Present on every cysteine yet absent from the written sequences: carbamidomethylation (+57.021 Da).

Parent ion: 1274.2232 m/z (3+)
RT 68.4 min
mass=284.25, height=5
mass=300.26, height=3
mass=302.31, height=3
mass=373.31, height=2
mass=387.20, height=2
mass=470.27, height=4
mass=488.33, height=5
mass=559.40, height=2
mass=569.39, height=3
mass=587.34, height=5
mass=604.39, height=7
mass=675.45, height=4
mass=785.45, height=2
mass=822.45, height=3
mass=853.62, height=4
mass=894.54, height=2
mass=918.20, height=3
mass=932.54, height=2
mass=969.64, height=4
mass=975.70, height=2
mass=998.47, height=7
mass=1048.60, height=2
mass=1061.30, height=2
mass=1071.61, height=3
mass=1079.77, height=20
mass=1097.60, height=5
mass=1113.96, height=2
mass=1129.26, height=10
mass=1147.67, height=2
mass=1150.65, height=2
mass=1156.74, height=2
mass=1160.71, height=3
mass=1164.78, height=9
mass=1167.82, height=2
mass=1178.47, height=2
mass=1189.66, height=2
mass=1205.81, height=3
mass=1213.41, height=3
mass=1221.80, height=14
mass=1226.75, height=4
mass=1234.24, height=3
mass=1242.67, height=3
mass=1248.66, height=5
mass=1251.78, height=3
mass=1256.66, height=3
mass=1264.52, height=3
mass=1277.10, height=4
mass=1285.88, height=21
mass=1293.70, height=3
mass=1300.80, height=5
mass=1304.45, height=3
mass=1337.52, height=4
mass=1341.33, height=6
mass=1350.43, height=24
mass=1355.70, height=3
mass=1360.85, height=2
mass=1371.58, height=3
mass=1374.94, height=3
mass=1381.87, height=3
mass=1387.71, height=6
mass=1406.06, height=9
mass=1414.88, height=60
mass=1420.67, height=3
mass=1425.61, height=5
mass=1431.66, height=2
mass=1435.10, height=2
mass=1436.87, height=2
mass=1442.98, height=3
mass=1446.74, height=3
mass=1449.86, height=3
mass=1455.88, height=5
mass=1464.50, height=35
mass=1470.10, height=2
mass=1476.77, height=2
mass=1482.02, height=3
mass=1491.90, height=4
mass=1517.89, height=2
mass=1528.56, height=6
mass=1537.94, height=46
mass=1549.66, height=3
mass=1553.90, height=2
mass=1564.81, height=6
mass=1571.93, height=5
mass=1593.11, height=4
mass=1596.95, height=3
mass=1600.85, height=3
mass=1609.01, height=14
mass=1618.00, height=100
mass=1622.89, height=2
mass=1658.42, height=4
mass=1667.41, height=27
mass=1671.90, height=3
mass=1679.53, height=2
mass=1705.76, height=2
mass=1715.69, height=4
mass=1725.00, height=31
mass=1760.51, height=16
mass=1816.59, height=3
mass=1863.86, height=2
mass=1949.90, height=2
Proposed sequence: TSLADVCFVEEQNAVYCERCYEQFFAPTCAR - confident, 99%
Modifications: only the fixed ones | Molecular formula: C164H242N44O54S4 | Explained intensity: 71% | Backbone bonds with an ion: 21 of 30 | Protein: LIM domain-binding protein 3 isoform X1 (LDB3, A0A6J0ULN4) | Protein positions: 650-680 | Neutral mass: 3819.648 Da
Peaks accounted for: 1618.00: y25(2+), 1414.88: y22(2+), 1537.94: y24(2+), 1464.50: y23(2+), 1725.00: y27(2+), 1667.41: y26(2+), 1350.43: y21(2+), 1285.88: y20(2+), 1079.77: y16(2+), 1760.51: y28(2+), 1609.01: y25-18(2+) or b26(2+), 1221.80: y19(2+), 1129.26: y17(2+), 1164.78: y18(2+), 1406.06: y22-18(2+) or y22-17(2+), 604.39: y5, 1564.81: b14, 1097.60: y9, 488.33: b5, 284.25: b3-18, 1226.75: y10, 470.27: b5-18, 675.45: y6, 969.64: y8, 1251.78: b11, 569.39: b6-18, 822.45: y7, 1549.66: y12, 302.31: b3, 1476.77: b13-17, 1705.76: y13, 373.31: b4, 894.54: b8

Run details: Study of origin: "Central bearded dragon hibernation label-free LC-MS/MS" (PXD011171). The sample under study is from Pogona vitticeps. Proteolysis was carried out with trypsin. Data were collected on Orbitrap Fusion Lumos. Expect fragment mass errors of up to 0.5 m/z.